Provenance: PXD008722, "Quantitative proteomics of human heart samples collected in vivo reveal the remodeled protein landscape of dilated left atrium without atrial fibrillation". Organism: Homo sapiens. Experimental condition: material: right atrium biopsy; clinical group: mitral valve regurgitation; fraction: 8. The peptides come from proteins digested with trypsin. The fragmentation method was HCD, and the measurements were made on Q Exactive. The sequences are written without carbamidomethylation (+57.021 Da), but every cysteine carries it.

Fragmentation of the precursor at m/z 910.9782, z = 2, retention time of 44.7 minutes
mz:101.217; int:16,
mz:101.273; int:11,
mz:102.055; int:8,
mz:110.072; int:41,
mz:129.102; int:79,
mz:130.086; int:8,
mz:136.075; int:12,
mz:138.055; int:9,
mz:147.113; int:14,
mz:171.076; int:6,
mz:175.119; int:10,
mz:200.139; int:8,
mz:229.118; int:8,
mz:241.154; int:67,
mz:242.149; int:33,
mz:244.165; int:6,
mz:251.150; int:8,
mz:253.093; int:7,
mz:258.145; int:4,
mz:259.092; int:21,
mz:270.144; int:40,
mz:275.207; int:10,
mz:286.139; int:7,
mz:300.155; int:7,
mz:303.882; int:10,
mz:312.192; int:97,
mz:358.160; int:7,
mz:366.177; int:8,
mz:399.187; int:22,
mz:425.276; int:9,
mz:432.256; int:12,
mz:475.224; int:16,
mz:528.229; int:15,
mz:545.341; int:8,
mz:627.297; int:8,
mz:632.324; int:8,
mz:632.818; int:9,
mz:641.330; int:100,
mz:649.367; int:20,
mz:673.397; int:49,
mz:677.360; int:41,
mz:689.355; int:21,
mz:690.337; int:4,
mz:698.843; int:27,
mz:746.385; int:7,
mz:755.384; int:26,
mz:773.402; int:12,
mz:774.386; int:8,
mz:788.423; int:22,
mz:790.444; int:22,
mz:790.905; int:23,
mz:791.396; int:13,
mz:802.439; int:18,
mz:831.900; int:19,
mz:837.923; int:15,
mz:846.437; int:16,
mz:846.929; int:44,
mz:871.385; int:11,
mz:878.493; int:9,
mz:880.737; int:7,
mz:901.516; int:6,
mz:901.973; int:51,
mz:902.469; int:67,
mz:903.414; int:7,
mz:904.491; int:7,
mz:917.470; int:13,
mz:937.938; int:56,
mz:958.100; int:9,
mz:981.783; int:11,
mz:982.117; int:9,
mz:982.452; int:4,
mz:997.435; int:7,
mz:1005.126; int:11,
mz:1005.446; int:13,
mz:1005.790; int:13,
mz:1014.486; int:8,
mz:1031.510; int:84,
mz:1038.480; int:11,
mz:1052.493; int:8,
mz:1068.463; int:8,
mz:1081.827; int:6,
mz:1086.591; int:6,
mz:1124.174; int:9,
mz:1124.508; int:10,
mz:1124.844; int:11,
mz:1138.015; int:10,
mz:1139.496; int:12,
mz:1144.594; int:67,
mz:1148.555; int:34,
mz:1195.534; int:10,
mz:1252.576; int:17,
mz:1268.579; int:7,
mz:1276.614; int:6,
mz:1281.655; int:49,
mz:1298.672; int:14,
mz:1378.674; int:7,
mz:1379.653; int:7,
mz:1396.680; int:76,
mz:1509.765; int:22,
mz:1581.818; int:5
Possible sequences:
1) [Formyl]-VLAIDHLNEDQLREK [0.80]
Neutral mass: 1819.942 Da
Annotation: 147.113 = y1 +K; 432.256 = y3 +RE; 545.341 = y4 +L; 673.397 = y5 +Q; 788.423 = y6 +D; 917.470 = y7 +E; 1031.510 = y8 +N; 1144.594 = y9 +L; 1281.655 = y10 +H; 641.330 = y10²⁺; 1396.680 = y11 +D; 698.843 = y11²⁺; 1509.765 = y12 +I; 755.384 = y12²⁺; 790.905 = y13²⁺ +A; 241.154 = b2 +[Formyl]-VL; 312.192 = b3 +A; 425.276 = b4 +I; 677.360 = b6 +DH; 790.444 = b7 +L; 904.491 = b8 +N; 1148.555 = b10 +ED; 1276.614 = b11 +Q; 773.402 = b13²⁺ +LR; 837.923 = b14²⁺ +E; 129.102 = y1-H2O; 130.086 = y1-NH3; 258.145 = y2-H2O; 1014.486 = y8-NH3; 632.324 = y10-H2O²⁺; 632.818 = y10-NH3²⁺; 1378.674 = y11-H2O; 1379.653 = y11-NH3; 746.385 = y12-H2O²⁺; 649.367 = a6; 901.973 = precursor-H2O²⁺; 902.469 = precursor-NH3²⁺; 229.118 = int ID; 242.149 = int QL; 251.150 = int HL; 253.093 = int DH; 300.155 = int AID; 366.177 = int IDH; 102.055 = imm(E); 110.072 = imm(H)